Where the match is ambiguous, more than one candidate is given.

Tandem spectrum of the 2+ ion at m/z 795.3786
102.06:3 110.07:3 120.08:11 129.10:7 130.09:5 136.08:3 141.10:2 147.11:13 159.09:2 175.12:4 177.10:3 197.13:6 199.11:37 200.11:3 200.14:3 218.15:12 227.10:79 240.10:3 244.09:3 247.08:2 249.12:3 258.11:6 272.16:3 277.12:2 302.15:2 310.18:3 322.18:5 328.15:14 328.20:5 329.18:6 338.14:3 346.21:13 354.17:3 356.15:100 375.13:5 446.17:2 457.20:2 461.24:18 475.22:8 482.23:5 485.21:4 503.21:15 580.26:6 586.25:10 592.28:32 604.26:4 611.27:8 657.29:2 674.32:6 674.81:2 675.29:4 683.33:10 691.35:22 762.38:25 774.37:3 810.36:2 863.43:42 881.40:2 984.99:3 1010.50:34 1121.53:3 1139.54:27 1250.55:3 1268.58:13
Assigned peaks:
147.11  y1 +K
218.15  y2 +A
346.21  y3 +Q
461.24  y4 +D
592.28  y5 +M
691.35  y6 +V
762.38  y7 +A
863.43  y8 +T
1010.50  y9 +F
1139.54  y10 +E
1268.58  y11 +E
683.33  y12++ +P
322.18  b3 +[Gln->pyro-Glu]-QIP
580.26  b5 +EE
129.10  y1-H2O
130.09  y1-NH3
200.14  y2-H2O
328.20  y3-H2O
329.18  y3-NH3
674.32  y6-NH3
1121.53  y10-H2O
674.81  y12-NH3++
810.36  b7-H2O
881.40  b8-H2O
197.13  a2
199.11  PE-CO internal
227.10  PE internal
244.09  DQ internal
247.08  MD internal
249.12  FT internal
272.16  TAV internal
277.12  EF internal
338.14  PEE-H2O internal
356.15  PEE internal
375.13  MDQ internal
446.17  MDQA internal
503.21  PEEF internal
604.26  PEEFT internal
675.29  PEEFTA internal
102.06  immonium E
120.08  immonium F
What it could be:
  [Gln->pyro-Glu]-QIPEEFTAVMDQAK: 99%
Mods: cyclisation to pyroglutamate on the N-terminus | Calculated monoisotopic mass: 1588.7443 Da | Mass error: -1.0 ppm | Backbone bonds with an ion: 12 of 13 | Organism: Bacillus subtilis | Measured neutral mass: 1588.743 Da | Order not fixed by the main ion series: Q1-I2

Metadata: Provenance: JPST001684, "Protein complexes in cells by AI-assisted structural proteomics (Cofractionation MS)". The sample comes from Bacillus subtilis subsp. subtilis str. 168. Conditions of this sample: strain: 168. Cleavage enzyme: trypsin. MS/MS acquired on Q Exactive.